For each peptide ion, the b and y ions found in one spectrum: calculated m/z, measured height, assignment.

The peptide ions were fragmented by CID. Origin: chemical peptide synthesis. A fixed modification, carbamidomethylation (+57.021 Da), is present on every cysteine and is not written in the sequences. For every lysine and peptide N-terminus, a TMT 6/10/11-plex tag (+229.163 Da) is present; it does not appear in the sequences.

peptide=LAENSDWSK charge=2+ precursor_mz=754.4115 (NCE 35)
    343.2543 [17%] = b1
    376.2757 [9%] = y1
    414.2914 [11%] = b2
    463.3078 [14%] = y2
    543.3340 [24%] = b3
    649.3871 [100%] = y3
    657.3769 [10%] = b4
    744.4089 [3%] = b5
    764.4140 [4%] = y4
    851.4460 [9%] = y5
    859.4359 [99%] = b6
    965.4890 [26%] = y6
    1045.5151 [7%] = b7
    1094.5316 [13%] = y7
    1132.5472 [6%] = b8
    1165.5687 [27%] = y8

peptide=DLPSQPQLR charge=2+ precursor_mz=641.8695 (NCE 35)
    288.2030 [1%] = y2
    345.1971 [60%] = b1
    416.2616 [1%] = y3
    458.2812 [37%] = b2
    469.7745 [1%] = y8(2+)
    513.3143 [15%] = y4
    555.3340 [5%] = b3
    728.4050 [6%] = y6
    770.4246 [56%] = b5
    825.4577 [100%] = y7
    938.5418 [63%] = y8
    995.5359 [13%] = b7
    1108.6200 [12%] = b8

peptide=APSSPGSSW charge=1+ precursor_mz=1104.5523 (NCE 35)
    398.2601 [4%] = b2
    485.2921 [15%] = b3
    533.2354 [69%] = y5
    572.3242 [53%] = b4
    620.2675 [16%] = y6
    726.3984 [8%] = b6
    804.3522 [100%] = y8
    813.4304 [28%] = b7
    900.4624 [44%] = b8

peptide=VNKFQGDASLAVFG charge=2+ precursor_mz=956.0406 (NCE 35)
    624.3611 [28%] = b7(2+)
    659.8796 [4%] = b8(2+)
    703.3956 [11%] = b9(2+)
    759.9377 [28%] = b10(2+)
    795.4562 [100%] = b11(2+)
    800.5394 [1%] = b3
    836.4149 [4%] = y9
    844.9904 [57%] = b12(2+)
    918.5247 [25%] = b13(2+)
    1075.6664 [2%] = b5
    1247.7148 [4%] = b7
    1318.7520 [1%] = b8
    1405.7839 [1%] = b9

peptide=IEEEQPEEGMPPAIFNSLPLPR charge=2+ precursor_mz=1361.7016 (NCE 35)
    472.2969 [7%] = b2
    482.3085 [5%] = y4
    595.3926 [2%] = y5
    601.3395 [13%] = b3
    682.4246 [2%] = y6
    730.3821 [23%] = b4
    796.4676 [4%] = y7
    858.4406 [51%] = b5
    943.5359 [13%] = y8
    955.4934 [2%] = b6
    1056.6200 [9%] = y9
    1084.5360 [12%] = b7
    1127.6571 [3%] = y10
    1213.5786 [20%] = b8
    1224.7100 [8%] = y11
    1270.6001 [25%] = b9
    1321.7627 [100%] = y12
    1401.6405 [46%] = b10
    1452.8032 [6%] = y13
    1498.6932 [2%] = b11
    1509.8246 [27%] = y14
    1638.8672 [9%] = y15
    1666.7832 [3%] = b13
    1767.9098 [2%] = y16
    1779.8672 [4%] = b14
    1864.9625 [42%] = y17
    1926.9357 [1%] = b15
    1993.0211 [4%] = y18

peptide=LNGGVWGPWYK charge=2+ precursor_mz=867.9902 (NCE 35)
    343.2543 [22%] = b1
    376.2757 [43%] = y1
    457.2972 [24%] = b2
    514.3187 [14%] = b3
    539.3391 [51%] = y2
    571.3401 [63%] = b4
    670.4086 [95%] = b5
    725.4184 [12%] = y3
    822.4711 [79%] = y4
    856.4879 [40%] = b6
    879.4926 [87%] = y5
    913.5093 [52%] = b7
    1010.5621 [3%] = b8
    1065.5719 [100%] = y6
    1164.6404 [12%] = y7
    1196.6414 [17%] = b9
    1221.6617 [11%] = y8
    1278.6832 [18%] = y9
    1359.7047 [19%] = b10
    1392.7262 [28%] = y10

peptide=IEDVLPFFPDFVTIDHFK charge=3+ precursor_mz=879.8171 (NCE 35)
    330.7052 [11%] = y3(2+)
    343.2543 [8%] = b1
    376.2757 [18%] = y1
    388.2186 [4%] = y4(2+)
    444.7607 [3%] = y5(2+)
    472.2969 [4%] = b2
    495.2845 [10%] = y6(2+)
    523.3442 [31%] = y2
    544.8187 [4%] = y7(2+)
    587.3238 [27%] = b3
    618.3529 [20%] = y8(2+)
    660.4031 [38%] = y3
    675.8664 [2%] = y9(2+)
    686.3922 [22%] = b4
    724.3928 [31%] = y10(2+)
    775.4300 [45%] = y4
    797.9270 [20%] = y11(2+)
    799.4763 [100%] = b5
    871.4612 [2%] = y12(2+)
    888.5141 [11%] = y5
    896.5291 [2%] = b6
    919.9875 [27%] = y13(2+)
    976.5296 [10%] = y14(2+)
    989.5618 [36%] = y6
    1026.0638 [14%] = y15(2+)
    1043.5974 [31%] = b7
    1058.0536 [14%] = b16(2+)
    1083.5773 [4%] = y16(2+)
    1088.6301 [15%] = y7
    1131.5879 [6%] = b17(2+)
    1148.0986 [4%] = y17(2+)
    1190.6659 [63%] = b8
    1235.6986 [4%] = y8
    1350.7255 [3%] = y9
    1402.7456 [10%] = b10
    1447.7783 [22%] = y10
    1549.8140 [3%] = b11
    1594.8467 [2%] = y11
    1648.8824 [5%] = b12
    1749.9301 [1%] = b13
    1838.9679 [2%] = y13
    1863.0142 [2%] = b14
    1978.0411 [5%] = b15

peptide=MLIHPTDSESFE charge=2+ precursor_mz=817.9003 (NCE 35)
    295.1288 [2%] = y2
    361.2107 [4%] = b1
    461.7727 [5%] = b6(2+)
    474.2948 [15%] = b2
    519.2862 [22%] = b7(2+)
    562.8022 [11%] = b8(2+)
    581.2566 [2%] = y10(2+)
    587.3788 [45%] = b3
    598.2355 [3%] = y5
    627.3235 [46%] = b9(2+)
    670.8395 [34%] = b10(2+)
    713.2625 [1%] = y6
    724.4377 [100%] = b4
    744.3737 [20%] = b11(2+)
    911.3629 [53%] = y8
    922.5381 [3%] = b6
    1037.5651 [13%] = b7
    1048.4218 [10%] = y9
    1124.5972 [1%] = b8
    1161.5059 [1%] = y10
    1253.6398 [3%] = b9
    1274.5900 [1%] = y11
    1340.6718 [1%] = b10